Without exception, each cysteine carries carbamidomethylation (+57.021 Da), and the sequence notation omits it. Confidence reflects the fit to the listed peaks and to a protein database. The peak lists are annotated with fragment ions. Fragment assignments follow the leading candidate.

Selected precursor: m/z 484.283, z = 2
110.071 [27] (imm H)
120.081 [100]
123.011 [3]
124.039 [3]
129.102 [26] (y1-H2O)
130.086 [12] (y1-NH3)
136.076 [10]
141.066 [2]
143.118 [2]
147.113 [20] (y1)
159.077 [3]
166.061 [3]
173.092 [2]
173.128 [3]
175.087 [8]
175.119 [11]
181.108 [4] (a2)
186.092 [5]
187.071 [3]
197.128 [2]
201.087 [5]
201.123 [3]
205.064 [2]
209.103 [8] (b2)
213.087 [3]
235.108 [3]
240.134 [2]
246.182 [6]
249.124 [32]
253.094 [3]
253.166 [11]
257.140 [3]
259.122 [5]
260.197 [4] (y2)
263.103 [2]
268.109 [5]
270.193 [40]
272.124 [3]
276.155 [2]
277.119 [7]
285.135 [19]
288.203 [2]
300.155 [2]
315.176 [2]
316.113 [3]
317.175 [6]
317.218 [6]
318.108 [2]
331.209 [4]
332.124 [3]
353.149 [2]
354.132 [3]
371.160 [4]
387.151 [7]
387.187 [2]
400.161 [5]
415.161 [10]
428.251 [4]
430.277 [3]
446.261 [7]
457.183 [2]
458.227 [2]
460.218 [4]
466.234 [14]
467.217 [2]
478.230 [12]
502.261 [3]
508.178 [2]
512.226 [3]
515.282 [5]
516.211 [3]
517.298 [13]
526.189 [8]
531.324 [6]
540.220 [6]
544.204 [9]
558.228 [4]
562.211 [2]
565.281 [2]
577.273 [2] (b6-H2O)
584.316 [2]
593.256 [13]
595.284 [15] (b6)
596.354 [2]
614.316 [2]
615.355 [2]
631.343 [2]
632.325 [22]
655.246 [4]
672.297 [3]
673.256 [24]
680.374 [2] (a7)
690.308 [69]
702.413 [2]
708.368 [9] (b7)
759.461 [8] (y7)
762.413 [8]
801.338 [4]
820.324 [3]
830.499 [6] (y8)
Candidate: HASVAEILK
Estimated probability: 99%
Next best: none in contention
PTMs: none
Backbone bonds with an ion: 5 of 8
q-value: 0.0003

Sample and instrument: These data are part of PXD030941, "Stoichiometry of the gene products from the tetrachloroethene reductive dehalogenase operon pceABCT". Enzymatic digestion was performed using trypsin. The spectra were recorded on Orbitrap Exploris 480.